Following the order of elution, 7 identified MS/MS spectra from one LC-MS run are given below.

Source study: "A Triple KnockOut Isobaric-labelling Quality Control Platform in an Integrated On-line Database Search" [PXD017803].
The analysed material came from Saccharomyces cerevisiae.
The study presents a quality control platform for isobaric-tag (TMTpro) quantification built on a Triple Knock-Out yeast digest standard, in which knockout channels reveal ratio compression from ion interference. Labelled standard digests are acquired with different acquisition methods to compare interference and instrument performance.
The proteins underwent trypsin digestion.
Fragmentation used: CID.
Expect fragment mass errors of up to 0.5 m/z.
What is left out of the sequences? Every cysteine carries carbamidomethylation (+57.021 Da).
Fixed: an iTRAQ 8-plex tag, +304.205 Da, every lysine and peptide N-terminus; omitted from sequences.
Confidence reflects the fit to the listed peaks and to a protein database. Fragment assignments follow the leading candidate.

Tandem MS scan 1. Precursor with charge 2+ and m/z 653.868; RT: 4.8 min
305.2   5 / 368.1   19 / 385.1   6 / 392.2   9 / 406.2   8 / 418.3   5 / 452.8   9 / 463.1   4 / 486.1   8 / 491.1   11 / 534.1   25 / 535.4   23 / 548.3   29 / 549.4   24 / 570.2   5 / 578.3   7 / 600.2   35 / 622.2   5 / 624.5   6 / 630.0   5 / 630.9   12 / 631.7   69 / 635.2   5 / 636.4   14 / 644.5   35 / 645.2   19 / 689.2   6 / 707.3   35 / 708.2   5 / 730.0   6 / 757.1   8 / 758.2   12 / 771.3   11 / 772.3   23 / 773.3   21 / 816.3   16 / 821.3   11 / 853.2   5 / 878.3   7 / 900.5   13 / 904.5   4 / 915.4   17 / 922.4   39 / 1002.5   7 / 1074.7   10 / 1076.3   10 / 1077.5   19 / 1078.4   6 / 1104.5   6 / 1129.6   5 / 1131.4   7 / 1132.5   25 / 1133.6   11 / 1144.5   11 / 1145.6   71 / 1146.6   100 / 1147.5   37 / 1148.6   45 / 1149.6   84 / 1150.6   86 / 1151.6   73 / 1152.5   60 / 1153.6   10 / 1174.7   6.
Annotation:
- 368.1: y3-NH3
- 385.1: y3
- 392.2: b1
- 486.1: y4
- 491.1: b2
- 578.3: b3
- 600.2: y5
- 644.5: precursor-H2O^2
- 707.3: b4
- 708.2: b4 iso1
- 816.3: y7
- 821.3: b5
- 904.5: b6-H2O
- 915.4: y8
- 922.4: b6
- 1002.5: b7-NH3
- 1104.5: a8
- 1132.5: b8
- 1133.6: b8 iso1
Possible identities:
* SVSENTPIR - very strong
PTMs: only the fixed ones; Monoisotopic mass: 1305.7195 Da; Bond coverage: 7 of 8

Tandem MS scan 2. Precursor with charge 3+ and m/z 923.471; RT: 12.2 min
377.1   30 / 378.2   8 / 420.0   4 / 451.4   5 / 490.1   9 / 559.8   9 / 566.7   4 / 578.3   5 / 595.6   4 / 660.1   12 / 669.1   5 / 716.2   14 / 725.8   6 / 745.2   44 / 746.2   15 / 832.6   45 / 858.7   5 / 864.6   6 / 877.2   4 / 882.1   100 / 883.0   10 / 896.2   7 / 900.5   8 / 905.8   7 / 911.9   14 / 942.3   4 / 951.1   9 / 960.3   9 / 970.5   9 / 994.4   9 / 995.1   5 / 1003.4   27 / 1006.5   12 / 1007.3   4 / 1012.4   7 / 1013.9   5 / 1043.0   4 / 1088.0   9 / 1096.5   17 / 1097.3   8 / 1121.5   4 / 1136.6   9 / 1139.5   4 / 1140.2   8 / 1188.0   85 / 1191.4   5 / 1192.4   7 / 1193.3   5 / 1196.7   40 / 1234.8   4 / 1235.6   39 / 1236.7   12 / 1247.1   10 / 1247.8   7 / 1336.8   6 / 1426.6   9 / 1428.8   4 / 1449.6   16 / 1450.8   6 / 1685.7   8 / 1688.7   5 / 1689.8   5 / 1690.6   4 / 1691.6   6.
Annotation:
- 377.1: y3
- 378.2: y3 iso1
- 490.1: y4
- 660.1: y13^2
- 745.2: y7
- 746.2: y7 iso1
- 832.6: y8
- 877.2: b5
- 882.1: b14^2
- 994.4: y20-H2O^2
- 1003.4: y20^2 or b17-H2O^2
- 1006.5: y10
- 1012.4: b17^2
- 1096.5: b19^2
- 1136.6: b8
- 1140.2: b20^2
- 1188.0: b21-H2O^2
- 1191.4: y12
- 1196.7: b21^2
- 1235.6: b9
- 1236.7: b9 iso1
- 1247.1: b22^2
- 1449.6: b11
- 1450.8: b11 iso1
- 1685.7: y17-H2O
- 1691.6: b13
Possible identities:
* NESQNSTAVTLQNASSSPASITTR - very strong
PTMs: only the fixed ones; Monoisotopic mass: 2767.3891 Da; Bond coverage: 13 of 23

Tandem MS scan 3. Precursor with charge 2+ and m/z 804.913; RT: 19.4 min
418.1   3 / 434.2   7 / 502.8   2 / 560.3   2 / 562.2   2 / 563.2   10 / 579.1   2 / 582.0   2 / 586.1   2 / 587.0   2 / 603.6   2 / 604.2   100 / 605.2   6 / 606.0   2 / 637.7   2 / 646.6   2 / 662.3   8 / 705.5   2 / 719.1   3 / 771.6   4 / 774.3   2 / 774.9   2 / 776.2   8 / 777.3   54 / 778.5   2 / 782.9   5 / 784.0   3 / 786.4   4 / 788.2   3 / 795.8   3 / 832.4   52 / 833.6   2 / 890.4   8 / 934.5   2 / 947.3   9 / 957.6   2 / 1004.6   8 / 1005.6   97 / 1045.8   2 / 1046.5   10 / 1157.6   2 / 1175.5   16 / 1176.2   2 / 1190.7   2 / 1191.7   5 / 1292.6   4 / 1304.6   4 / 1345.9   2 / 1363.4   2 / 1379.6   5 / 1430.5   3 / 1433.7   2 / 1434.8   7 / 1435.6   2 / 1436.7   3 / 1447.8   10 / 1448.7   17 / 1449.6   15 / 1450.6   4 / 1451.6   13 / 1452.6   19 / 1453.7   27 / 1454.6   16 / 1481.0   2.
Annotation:
- 418.1: y4
- 434.2: b1
- 563.2: b2
- 604.2: y5
- 605.2: y5 iso1
- 662.3: b3
- 777.3: b4
- 795.8: precursor-H2O^2
- 832.4: y7
- 890.4: b5
- 947.3: y8
- 1005.6: b6
- 1046.5: y9
- 1175.5: y10
- 1191.7: b7
- 1292.6: b8
- 1434.8: b10
- 1435.6: b10 iso1
Possible identities:
* EEVDIDWTAAR - very strong
PTMs: only the fixed ones; Monoisotopic mass: 1607.8098 Da; Bond coverage: 9 of 10

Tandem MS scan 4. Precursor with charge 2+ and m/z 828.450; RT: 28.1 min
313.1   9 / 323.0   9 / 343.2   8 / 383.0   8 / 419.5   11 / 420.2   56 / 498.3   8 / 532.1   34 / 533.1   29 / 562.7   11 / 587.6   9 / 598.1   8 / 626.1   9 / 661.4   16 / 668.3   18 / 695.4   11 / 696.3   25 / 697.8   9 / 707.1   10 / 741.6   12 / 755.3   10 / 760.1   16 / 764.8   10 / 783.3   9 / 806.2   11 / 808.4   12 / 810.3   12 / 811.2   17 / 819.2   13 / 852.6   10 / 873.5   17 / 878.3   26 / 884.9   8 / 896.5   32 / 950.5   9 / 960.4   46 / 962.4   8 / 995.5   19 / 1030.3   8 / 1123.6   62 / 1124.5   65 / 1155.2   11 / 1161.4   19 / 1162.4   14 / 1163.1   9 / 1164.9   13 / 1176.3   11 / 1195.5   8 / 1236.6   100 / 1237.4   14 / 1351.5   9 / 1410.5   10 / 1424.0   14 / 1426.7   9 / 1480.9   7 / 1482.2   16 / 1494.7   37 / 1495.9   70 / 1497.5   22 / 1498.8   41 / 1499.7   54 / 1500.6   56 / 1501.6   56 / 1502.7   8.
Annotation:
- 343.2: y3-NH3
- 420.2: b1
- 532.1: y5
- 661.4: y6
- 668.3: a3
- 696.3: b3
- 755.3: a4
- 783.3: b4
- 819.2: precursor-H2O^2
- 873.5: y8
- 878.3: b5-H2O
- 896.5: b5
- 960.4: y9
- 995.5: b6
- 1123.6: y10
- 1124.5: b7
- 1195.5: b8
- 1236.6: y11
- 1237.4: y11 iso1
- 1410.5: b10
Possible identities:
* DLYSLVEATNAR - very strong
PTMs: only the fixed ones; Monoisotopic mass: 1654.8833 Da; Bond coverage: 9 of 11

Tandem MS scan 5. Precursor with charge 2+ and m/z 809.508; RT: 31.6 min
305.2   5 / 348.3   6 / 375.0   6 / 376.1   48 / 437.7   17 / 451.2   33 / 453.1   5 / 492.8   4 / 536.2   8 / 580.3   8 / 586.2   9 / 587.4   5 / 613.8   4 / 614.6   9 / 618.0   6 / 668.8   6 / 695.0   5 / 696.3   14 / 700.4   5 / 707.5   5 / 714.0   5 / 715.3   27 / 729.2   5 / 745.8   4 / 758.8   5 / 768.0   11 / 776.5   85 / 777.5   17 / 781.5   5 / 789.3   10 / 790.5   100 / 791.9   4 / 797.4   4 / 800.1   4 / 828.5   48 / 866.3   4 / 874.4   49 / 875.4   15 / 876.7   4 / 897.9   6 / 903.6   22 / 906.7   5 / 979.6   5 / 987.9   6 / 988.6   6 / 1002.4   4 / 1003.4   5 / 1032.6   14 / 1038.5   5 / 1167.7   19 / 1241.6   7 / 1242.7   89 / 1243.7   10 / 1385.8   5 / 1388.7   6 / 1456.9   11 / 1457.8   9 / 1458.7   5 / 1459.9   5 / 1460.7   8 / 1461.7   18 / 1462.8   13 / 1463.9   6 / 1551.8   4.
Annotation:
- 348.3: a1
- 376.1: b1
- 451.2: y1
- 580.3: y2
- 586.2: b3
- 715.3: b4
- 790.5: y4
- 828.5: b5
- 903.6: y5
- 1032.6: y6
- 1038.5: b7
- 1167.7: b8
- 1242.7: y8
- 1243.7: y8 iso1
Possible identities:
* APIEIPLEK - very strong
PTMs: only the fixed ones; Monoisotopic mass: 1616.9963 Da; Bond coverage: 6 of 8

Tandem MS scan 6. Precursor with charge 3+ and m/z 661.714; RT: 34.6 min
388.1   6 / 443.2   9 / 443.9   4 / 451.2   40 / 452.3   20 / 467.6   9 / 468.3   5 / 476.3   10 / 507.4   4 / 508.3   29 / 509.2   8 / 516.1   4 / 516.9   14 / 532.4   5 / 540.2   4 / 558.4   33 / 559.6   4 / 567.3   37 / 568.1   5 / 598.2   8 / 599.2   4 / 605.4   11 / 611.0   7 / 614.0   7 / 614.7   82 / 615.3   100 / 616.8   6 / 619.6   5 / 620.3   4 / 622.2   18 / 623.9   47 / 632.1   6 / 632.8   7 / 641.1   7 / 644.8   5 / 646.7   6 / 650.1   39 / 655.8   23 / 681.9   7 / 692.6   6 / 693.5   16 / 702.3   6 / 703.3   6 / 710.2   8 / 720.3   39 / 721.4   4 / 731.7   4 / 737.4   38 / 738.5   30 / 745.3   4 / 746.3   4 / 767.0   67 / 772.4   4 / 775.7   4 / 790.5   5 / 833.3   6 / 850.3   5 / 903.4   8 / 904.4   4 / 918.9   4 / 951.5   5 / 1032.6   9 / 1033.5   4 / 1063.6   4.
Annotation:
- 443.2: b6-H2O^2
- 451.2: y1
- 476.3: y6^2
- 508.3: y2
- 509.2: y2 iso1
- 516.9: b7^2
- 558.4: b8-H2O^2
- 567.3: b8^2
- 605.4: y3-NH3
- 622.2: y3
- 623.9: b9^2
- 655.8: precursor-H2O^3
- 703.3: b4
- 737.4: y4
- 767.0: b12^2
- 772.4: b5-H2O
- 790.5: b5
- 850.3: y5
- 903.4: b6
- 904.4: b6 iso1
- 951.5: y6
- 1032.6: b7
- 1033.5: b7 iso1
Possible identities:
* DVIASIETLDNGK - very strong
PTMs: only the fixed ones; Monoisotopic mass: 1982.1145 Da; Bond coverage: 9 of 12

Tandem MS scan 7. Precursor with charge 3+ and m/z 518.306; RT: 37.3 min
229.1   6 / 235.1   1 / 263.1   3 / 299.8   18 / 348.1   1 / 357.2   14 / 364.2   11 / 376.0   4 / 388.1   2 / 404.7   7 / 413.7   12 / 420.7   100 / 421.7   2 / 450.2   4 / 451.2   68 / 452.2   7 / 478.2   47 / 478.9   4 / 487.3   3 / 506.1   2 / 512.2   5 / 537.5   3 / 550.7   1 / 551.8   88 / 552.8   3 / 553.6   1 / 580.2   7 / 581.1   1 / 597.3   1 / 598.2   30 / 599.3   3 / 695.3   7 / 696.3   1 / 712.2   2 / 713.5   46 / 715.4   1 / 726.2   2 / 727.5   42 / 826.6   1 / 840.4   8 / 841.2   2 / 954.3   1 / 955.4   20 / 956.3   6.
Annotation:
- 299.8: y2^2
- 357.2: y3^2
- 364.2: b4^2
- 404.7: y4-H2O^2
- 413.7: y4^2
- 420.7: b5^2
- 451.2: y1
- 452.2: y1 iso1
- 478.2: b6^2
- 487.3: y5^2
- 551.8: b7^2
- 598.2: y2
- 599.3: y2 iso1
- 695.3: y3-H2O
- 696.3: y3-H2O iso1
- 713.5: y3
- 727.5: b4
- 840.4: b5
- 841.2: b5 iso1
- 955.4: b6
- 956.3: b6 iso1
Possible identities:
* GFAFIDFK - very strong
PTMs: only the fixed ones; Monoisotopic mass: 1551.8911 Da; Bond coverage: 5 of 7